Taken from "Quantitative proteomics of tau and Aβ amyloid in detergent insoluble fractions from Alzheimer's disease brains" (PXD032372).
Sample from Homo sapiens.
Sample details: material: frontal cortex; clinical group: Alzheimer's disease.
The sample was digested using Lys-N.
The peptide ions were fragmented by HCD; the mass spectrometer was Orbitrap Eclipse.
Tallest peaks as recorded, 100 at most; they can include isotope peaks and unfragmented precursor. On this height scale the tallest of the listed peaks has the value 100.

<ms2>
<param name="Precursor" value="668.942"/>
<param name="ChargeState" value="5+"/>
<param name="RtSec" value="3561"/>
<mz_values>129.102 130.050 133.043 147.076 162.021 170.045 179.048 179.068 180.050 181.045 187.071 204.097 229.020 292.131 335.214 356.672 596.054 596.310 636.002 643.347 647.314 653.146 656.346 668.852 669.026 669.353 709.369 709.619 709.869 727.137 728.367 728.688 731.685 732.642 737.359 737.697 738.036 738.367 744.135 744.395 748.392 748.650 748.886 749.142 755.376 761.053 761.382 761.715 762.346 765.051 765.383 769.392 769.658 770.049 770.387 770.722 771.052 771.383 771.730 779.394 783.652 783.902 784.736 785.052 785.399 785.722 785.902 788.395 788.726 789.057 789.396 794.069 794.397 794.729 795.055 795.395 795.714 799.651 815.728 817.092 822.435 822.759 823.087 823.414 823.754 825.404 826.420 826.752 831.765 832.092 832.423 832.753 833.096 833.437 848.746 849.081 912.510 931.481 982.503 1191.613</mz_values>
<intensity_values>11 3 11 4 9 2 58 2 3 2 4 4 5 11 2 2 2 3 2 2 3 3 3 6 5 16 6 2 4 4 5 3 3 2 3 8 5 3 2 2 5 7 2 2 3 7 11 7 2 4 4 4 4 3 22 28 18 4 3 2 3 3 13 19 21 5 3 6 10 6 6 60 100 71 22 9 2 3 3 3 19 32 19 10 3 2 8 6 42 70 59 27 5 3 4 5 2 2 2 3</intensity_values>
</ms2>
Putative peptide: KAGFAGDDAPRAVFPSIVGRPRHQGVM[Oxidation]VGM[Oxidation]GQ
How sure: uncertain, 60%
Other possibilities: another sequence or form (uncertain, 40%)
Neutral mass: 3339.674 Da
Interpreted peaks: 130.050 = y1-17, 147.076 = y1, 187.071 = y2-17, 204.097 = y2, 647.314 = b7, 762.346 = b8, 785.399 = b16-18(2+), 785.902 = b16-18(2+) isotope, 794.397 = b16(2+)